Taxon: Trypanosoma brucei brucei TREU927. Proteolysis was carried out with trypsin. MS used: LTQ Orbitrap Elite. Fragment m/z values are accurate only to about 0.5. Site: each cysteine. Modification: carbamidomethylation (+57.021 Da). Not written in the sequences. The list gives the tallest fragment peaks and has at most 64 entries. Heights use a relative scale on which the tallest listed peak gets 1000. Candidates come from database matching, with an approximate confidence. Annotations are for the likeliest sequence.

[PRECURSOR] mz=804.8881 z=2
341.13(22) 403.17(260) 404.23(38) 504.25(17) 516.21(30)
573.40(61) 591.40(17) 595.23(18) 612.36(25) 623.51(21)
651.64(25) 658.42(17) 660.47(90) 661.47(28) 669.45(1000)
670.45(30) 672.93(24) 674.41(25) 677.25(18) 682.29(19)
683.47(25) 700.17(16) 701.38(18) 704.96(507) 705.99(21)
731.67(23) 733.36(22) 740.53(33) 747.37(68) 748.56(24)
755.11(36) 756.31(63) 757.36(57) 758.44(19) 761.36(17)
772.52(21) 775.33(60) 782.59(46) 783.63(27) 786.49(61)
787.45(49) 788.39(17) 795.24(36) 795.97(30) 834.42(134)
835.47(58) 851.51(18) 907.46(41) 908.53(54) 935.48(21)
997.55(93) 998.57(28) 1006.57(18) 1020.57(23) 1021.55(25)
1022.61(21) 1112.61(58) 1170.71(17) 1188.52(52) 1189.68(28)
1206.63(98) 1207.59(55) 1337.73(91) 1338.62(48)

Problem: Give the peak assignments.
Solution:
403.17  y3
516.21  y4
573.40  y5
660.47  y6
834.42  y8
997.55  y9
1112.61  y10
1337.73  y12
669.45  y12 2+
704.96  y13 2+
612.36  b6
775.33  b7
1206.63  b12
1188.52  b12-H2O
795.97  precursor-H2O 2+
404.23  y3 isotope
661.47  y6 isotope
835.47  y8 isotope
998.57  y9 isotope
1207.59  b12 isotope
1338.62  y12 isotope

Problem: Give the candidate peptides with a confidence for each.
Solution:
1. VTAPQDYSSSGLPMR (prob. 99%)

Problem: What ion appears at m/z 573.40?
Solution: The ion observed at m/z 573.40 is y5. It represents the last 5 residues (GLPMR), charge 1+.

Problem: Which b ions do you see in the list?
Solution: b6, b7 and b12.

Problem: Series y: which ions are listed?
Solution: y3, y4, y5, y6, y8, y9, y10, y12 and y13.